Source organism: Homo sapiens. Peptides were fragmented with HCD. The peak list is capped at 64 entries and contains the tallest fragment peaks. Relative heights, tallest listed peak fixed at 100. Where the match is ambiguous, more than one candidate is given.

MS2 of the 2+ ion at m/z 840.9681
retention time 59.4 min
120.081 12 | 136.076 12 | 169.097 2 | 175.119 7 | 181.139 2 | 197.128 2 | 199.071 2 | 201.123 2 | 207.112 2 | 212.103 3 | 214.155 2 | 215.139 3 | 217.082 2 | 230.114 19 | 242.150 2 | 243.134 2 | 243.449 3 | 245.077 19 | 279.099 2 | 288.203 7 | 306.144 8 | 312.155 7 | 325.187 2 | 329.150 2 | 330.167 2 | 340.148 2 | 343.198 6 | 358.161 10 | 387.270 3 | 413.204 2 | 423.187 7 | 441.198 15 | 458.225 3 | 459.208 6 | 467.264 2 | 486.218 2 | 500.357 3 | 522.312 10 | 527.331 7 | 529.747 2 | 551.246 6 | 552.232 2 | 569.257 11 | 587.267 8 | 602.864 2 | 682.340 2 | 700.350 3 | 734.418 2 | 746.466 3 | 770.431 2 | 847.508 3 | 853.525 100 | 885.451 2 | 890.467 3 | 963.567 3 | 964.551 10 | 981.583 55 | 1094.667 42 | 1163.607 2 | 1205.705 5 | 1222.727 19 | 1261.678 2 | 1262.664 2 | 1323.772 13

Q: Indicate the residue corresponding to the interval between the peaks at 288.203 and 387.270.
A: Peak-to-peak difference 99.067; matches valine (V), residue mass 99.068.

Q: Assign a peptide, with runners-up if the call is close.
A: EDITQIQPQQLVLR (confidence 99%)

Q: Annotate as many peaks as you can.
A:
175.119,y1
197.128,int. IT-H2O
212.103,int. TQ-H2O
214.155,int. QI-CO
215.139,int. IT
217.082,a2
230.114,int. TQ
242.150,int. QI
245.077,b2
288.203,y2
325.187,int. ITQ-H2O
330.167,a3
340.148,b3-H2O
343.198,int. ITQ
358.161,b3
387.270,y3
441.198,b4-H2O
458.225,int. DITQ
459.208,b4
467.264,int. QIQP
500.357,y4
569.257,b5-H2O
587.267,b5
682.340,b6-H2O
700.350,b6
853.525,y7
964.551,y8-NH3
981.583,y8
1094.667,y9
1205.705,y10-NH3
1222.727,y10
1323.772,y11

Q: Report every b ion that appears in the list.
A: b2, b3, b4, b5 and b6.

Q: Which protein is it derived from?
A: Integrin beta-1 (ITGB1, P05556), residues 109 to 122.